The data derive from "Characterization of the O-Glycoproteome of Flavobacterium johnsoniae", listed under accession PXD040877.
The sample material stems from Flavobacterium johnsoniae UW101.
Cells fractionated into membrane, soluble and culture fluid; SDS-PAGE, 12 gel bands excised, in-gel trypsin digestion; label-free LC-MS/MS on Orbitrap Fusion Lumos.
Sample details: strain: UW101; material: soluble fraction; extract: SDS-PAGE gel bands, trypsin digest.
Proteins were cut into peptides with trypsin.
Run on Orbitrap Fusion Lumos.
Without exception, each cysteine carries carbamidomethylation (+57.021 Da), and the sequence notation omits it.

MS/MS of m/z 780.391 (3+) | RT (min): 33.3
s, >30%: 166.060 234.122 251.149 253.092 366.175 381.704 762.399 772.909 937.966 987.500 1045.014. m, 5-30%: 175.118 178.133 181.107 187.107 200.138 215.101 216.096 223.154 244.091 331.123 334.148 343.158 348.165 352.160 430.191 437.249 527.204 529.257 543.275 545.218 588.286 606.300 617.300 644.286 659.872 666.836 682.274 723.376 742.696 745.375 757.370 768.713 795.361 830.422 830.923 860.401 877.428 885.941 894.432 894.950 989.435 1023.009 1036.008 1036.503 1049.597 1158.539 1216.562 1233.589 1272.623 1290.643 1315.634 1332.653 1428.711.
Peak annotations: 762.399: y7, 381.704: y7 2+, 877.428: y8 +D, 1233.589: y11 +NIE, 617.300: y11 2+, 1332.653: y12 +V, 666.836: y12 2+, 723.376: y13 2+ +I, 772.909: y14 2+ +V, 830.422: y15 2+ +D, 937.966: y17 2+ +SQ, 987.500: y18 2+ +V, 1045.014: y19 2+ +D, 742.696: y20 3+ +H, 251.149: b2 +LH, 366.175: b3 +D, 795.361: b7, 894.432: b8 +V, 745.375: y7-NH3, 860.401: y8-NH3, 989.435: y9-NH3, 1216.562: y11-NH3, 1315.634: y12-NH3, 1428.711: y13-NH3, 885.941: y16-NH3 2+, 1036.008: y19-H2O 2+, 1036.503: y19-NH3 2+, 348.165: b3-H2O, 223.154: a2, 187.107: int. VS, 215.101: int. DV, 216.096: int. SQ, 244.091: int. QD, 253.092: int. HD, 331.123: int. SQD, 343.158: int. QDV, 352.160: int. HDV, 430.191: int. DVSQ, 830.923: y15 2+ isotope
Shortlist:
1) LHDVSQDVIVNIEDCGTLRGV [99%]
Chemical formula: C98H163N29O35S; Neutral mass: 2338.151 Da